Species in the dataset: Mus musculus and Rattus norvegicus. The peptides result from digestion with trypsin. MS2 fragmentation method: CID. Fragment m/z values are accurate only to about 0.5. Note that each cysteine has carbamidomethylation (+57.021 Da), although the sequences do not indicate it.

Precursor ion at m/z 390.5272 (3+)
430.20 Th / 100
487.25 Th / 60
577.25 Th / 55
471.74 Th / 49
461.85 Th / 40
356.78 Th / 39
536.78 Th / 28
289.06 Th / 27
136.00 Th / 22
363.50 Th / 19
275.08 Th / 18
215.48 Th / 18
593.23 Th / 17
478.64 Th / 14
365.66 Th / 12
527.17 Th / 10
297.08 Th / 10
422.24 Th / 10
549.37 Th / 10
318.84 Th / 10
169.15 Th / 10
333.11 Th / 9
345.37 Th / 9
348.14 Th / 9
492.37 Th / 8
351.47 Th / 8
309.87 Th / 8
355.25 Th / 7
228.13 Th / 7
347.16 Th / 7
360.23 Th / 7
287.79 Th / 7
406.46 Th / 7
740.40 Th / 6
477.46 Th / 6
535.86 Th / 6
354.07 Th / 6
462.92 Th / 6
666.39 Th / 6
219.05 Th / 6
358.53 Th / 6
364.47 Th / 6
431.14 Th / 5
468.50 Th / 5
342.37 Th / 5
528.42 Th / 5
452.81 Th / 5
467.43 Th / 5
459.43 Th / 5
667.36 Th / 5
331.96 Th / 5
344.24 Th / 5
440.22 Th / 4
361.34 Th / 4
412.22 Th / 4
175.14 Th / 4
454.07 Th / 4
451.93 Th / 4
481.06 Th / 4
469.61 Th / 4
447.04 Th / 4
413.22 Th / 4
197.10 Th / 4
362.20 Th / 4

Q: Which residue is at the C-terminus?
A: Arginine, i.e. R.

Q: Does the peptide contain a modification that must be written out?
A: The answer is no.

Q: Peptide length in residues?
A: It has 10 residues.

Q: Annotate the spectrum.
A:
136.00,imm Y
169.15,a2
175.14,y1
197.10,b2
215.48,y4(2+)
289.06,b5(2+)
297.08,y5(2+)
333.11,y3
356.78,y6-18(2+)
365.66,y6(2+)
422.24,b4-18
430.20,y4
431.14,y4+i
440.22,b4
487.25,y8(2+)
536.78,y9(2+)
577.25,b5
593.23,y5
740.40,b6

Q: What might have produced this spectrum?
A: PVNEHYPTGR
Reliability: 0.99

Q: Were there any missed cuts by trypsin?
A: No missed sites.

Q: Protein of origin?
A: MKIAA0743 protein (mKIAA0743, Q6ZQ56, Mus musculus), residues 962 to 971; it is shared, with other genes numbering 2.

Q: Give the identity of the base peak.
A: The peak at m/z 430.20 is the ion y4, which here means the last 4 residues (PTGR), charge 1+.

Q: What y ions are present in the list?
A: y1, y3, y4, y5, y6, y8 and y9.